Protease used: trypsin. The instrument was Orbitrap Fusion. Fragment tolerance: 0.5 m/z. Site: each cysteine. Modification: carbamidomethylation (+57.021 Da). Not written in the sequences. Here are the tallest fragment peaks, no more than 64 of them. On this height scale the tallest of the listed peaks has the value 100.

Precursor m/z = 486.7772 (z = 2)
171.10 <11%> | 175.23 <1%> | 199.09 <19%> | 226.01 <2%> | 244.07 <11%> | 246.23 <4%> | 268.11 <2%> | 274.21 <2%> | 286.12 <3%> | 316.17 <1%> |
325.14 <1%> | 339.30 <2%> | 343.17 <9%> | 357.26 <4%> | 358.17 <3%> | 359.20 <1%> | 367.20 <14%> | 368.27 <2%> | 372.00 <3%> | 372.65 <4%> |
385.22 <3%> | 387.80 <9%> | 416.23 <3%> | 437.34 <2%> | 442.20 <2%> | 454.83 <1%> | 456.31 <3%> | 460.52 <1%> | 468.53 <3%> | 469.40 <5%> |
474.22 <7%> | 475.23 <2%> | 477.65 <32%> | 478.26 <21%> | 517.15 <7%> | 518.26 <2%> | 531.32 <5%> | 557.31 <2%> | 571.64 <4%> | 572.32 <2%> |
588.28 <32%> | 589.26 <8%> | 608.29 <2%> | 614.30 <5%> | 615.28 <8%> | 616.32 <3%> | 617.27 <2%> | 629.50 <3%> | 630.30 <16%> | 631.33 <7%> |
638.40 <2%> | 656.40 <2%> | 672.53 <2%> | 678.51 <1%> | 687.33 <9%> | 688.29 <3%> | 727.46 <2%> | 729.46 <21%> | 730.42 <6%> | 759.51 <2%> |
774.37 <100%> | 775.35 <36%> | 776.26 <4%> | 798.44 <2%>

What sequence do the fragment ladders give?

Converting the precursor at m/z 486.7772 (2+) to neutral mass gives 971.540 Da.

The y series goes from the C-terminus, and its starting value is water plus a proton (19.018):
y2 246.23: +227.21 = possibly A + R, or K/Q + V, or L/I + N
y4 416.23: +170.00 = possibly A + V, or G + L/I
y6 588.28: +172.05 = possibly A + T, or D + G
y7 687.33: +99.05 = V
y8 774.37: +87.04 = S
End of the y ladder to MH+: 198.18 = possibly P + T, or V + V

b ions: N-terminus first, starting mass one proton (1.007):
b2 199.09: +198.08 = possibly P + T, or V + V
b3 286.12: +87.03 = S
b4 385.22: +99.10 = V
b6 557.31: +172.09 = possibly A + T, or D + G
b7 614.30: +56.99 = G
b9 798.44: +184.14 = possibly A + L/I, or P + S
From the last b ion up to MH+ less water: 156.10 = R

b 614.30 plus y 246.23 differs from the neutral mass plus two protons by 113.02 = L/I
b 798.44 plus y 246.23 differs from the neutral mass plus two protons by 71.12 = A

Together the steps give (198.08 Da)SV(172.09 Da)GLAR, with each open stretch written as its mass. Each L may be isoleucine.

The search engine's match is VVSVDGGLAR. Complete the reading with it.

VV accounts for the 198.08 gap (calc. 198.137).
DG accounts for the 172.09 gap (calc. 172.048).
The whole peptide comes to 971.540 Da, against 971.540 measured.

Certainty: secure, 98%
Annotated peaks: [(246.23, "y(2)"), (416.23, "y(4)"), (588.28, "y(6)"), (687.33, "y(7)"), (774.37, "y(8)"), (387.80, "y(8)++"), (437.34, "y(9)++"), (199.09, "b(2)"), (286.12, "b(3)"), (385.22, "b(4)"), (557.31, "b(6)"), (614.30, "b(7)"), (798.44, "b(9)"), (456.31, "y(5)-NH3"), (367.20, "b(4)-H2O"), (171.10, "a(2)"), (357.26, "a(4)"), (477.65, "precursor-H2O++"), (368.27, "b(4)-H2O iso1"), (589.26, "y(6) iso1"), (688.29, "y(7) iso1"), (775.35, "y(8) iso1")]